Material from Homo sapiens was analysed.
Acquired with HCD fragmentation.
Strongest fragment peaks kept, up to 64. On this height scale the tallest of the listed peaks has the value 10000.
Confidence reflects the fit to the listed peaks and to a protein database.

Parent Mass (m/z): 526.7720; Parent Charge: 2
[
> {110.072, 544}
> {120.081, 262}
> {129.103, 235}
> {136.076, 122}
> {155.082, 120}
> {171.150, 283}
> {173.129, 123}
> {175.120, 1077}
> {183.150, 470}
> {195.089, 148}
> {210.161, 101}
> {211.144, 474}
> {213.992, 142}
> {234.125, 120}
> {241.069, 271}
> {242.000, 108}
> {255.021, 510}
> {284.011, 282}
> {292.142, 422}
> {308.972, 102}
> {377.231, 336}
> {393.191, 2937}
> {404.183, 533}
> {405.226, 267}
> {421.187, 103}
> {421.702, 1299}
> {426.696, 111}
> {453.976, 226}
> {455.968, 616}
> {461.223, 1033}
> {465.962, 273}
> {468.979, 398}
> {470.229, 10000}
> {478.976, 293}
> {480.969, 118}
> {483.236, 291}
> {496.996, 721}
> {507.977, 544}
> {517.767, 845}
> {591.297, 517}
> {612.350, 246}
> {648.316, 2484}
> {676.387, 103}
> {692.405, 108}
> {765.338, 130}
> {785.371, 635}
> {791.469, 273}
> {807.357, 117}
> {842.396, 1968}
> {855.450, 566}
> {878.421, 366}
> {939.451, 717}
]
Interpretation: IPGHGGIMDR (confident, 99%)
PTMs: none
Chemical formula: C44H73N15O13S
Monoisotopic mass: 1051.5233 Da
Error: +5.8 ppm
Backbone bonds with an ion: 7 of 9
Stretches of unproven order: G6-I7, M8-D9
Annotated peaks: 110.072 (imm H) | 155.082 (internal PG) | 175.120 (y1) | 183.150 (a2) | 195.089 (internal GH) | 211.144 (b2) | 292.142 (internal PGH) | 377.231 (a4) | 393.191 (y7²⁺) | 405.226 (b4) | 421.187 (y3) | 421.702 (y8²⁺) | 461.223 (y9-H2O²⁺) | 470.229 (y9²⁺) | 517.767 (parent-H2O²⁺) | 591.297 (y5) | 648.316 (y6) | 785.371 (y7) | 842.396 (y8) | 878.421 (b9) | 939.451 (y9)